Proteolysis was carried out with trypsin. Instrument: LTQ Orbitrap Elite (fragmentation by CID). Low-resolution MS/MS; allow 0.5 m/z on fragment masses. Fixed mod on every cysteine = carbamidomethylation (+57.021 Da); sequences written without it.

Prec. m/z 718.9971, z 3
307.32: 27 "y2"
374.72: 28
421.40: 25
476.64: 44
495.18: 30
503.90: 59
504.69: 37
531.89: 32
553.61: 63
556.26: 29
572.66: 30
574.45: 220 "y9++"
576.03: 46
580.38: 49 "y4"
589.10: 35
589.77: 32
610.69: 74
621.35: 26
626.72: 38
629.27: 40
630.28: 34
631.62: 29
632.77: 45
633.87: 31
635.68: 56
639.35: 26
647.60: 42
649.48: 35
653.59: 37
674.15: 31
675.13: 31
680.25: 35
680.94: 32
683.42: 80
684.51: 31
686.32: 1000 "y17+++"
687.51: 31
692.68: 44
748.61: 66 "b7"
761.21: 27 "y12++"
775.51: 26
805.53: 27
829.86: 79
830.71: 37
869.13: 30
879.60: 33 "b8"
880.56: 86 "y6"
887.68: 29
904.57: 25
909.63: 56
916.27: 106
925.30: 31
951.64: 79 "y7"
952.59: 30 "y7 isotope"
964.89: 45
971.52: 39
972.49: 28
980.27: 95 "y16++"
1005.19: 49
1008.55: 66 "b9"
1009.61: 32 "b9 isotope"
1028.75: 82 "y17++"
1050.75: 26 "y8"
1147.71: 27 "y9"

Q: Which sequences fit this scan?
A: VPEGDHIMEPVAYHCICK
Confidence: near certain, 99%
Alternatives: -

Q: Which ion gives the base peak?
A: The ion y17+++ gives the peak at m/z 686.32; it corresponds to the last 17 residues (PEGDHIMEPVAYHCICK), charge 3+.

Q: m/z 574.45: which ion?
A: m/z 574.45 is y9++: the last 9 residues (PVAYHCICK), charge 2+.

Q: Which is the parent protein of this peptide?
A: Protein timeless (tim, P49021), residues 1031 to 1048.

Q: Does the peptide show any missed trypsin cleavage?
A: None.